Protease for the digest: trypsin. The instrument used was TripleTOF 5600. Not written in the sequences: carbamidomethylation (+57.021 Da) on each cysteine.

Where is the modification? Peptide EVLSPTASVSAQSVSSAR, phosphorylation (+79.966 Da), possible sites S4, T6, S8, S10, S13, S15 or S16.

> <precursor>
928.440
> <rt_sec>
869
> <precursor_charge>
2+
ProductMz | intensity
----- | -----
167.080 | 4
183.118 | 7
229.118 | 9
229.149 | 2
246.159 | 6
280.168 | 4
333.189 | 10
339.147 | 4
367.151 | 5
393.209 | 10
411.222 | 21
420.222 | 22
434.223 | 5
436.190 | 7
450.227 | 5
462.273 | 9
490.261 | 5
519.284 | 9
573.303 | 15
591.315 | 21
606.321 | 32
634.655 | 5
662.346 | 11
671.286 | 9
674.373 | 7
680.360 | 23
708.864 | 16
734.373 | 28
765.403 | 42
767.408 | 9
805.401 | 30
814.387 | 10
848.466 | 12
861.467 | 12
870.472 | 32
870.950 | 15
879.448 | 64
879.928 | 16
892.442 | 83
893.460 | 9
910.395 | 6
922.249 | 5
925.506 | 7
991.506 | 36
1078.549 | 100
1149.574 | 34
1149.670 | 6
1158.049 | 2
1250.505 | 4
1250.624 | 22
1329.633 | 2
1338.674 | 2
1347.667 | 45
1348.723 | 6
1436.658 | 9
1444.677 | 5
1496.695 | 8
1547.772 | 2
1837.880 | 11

The modification lies on S4, hence EVLS(+79.97)PTASVSAQSVSSAR. y_13 at 1250.624 and y_14 at 1347.667: consistent with S4, not with T6. y_11 at 1078.549, y_12 at 1149.574 and y_14 at 1347.667 will fit S4 but will not fit S8. Checked against y_9 at 892.442, y_11 at 1078.549 and y_14 at 1347.667: S4 fits, no fit for S10.

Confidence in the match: 0.99
Interpreted peaks: 229.118 = b_2; 246.159 = y_2; 333.189 = y_3; 411.222 = b_4-H3PO4; 420.222 = y_4; 519.284 = y_5; 606.321 = y_6; 680.360 = b_7-H3PO4; 708.864 = y_15-H3PO4++; 734.373 = y_7; 765.403 = y_16-H3PO4++; 767.408 = b_8-H3PO4; 805.401 = y_8; 814.387 = y_16++; 879.448 = precursor-H3PO4++; 892.442 = y_9; 991.506 = y_10; 1078.549 = y_11; 1149.574 = y_12; 1250.624 = y_13; 1338.674 = b_14-H3PO4; 1347.667 = y_14; 1436.658 = b_14; 1496.695 = y_15-H2O